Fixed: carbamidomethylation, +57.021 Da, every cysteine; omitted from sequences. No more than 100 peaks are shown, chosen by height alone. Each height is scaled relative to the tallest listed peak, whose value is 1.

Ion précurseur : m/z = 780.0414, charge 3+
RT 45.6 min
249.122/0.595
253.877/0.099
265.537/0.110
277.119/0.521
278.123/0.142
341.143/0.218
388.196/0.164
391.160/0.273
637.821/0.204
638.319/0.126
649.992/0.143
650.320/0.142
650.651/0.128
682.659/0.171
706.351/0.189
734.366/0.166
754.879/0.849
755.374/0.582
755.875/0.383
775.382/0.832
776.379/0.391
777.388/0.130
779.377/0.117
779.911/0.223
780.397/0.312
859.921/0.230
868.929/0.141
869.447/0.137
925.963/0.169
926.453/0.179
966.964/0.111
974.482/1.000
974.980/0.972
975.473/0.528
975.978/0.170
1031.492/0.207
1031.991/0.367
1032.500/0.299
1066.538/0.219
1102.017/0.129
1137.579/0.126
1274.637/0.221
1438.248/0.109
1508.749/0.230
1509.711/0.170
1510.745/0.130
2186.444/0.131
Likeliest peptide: FENPDQVPHHAYKPFGNGQR, 90%
Modified residues: none; Elemental formula: C105H148N32O30; Bond coverage: 9 of 19; Source protein: Bifunctional cytochrome P450/NADPH--P450 reductase (BATR1942_01195, A0ABN3Z921); Protein positions: 382-401; Species: Bacillus atrophaeus; Residues the ladder does not order: F1-E2, D5-V7, Y12-K13, P14-R20
Ion assignments: a2 = 249.122, b2 = 277.119, b2 13C = 278.123, internal ENP = 341.143, y7²⁺ = 388.196, b3 = 391.160, y11²⁺ = 637.821, y11²⁺ 13C = 638.319, y17³⁺ = 649.992, y12²⁺ = 706.351, y13²⁺ = 754.879, y13²⁺ 13C = 755.374, y13²⁺ 13C2 = 755.875, y7 = 775.382, y7 13C = 776.379, y7 13C2 = 777.388, y15-NH3²⁺ = 859.921, y16²⁺ = 925.963, y17²⁺ = 974.482, y17²⁺ 13C = 974.980, y17²⁺ 13C2 = 975.473, y17²⁺ 13C3 = 975.978, y18²⁺ = 1031.492, y18²⁺ 13C = 1031.991, y18²⁺ 13C2 = 1032.500, y9 = 1066.538, y10 = 1137.579, y11 = 1274.637, y13 = 1508.749

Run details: Material from Bacillus atrophaeus ATCC 9372 was analysed. Conditions of this sample: strain: ATCC 9372; material: spores; extract: SDS-PAGE single band, trypsin digest. Proteins were subjected to digestion with trypsin. Instrument: Q Exactive HF.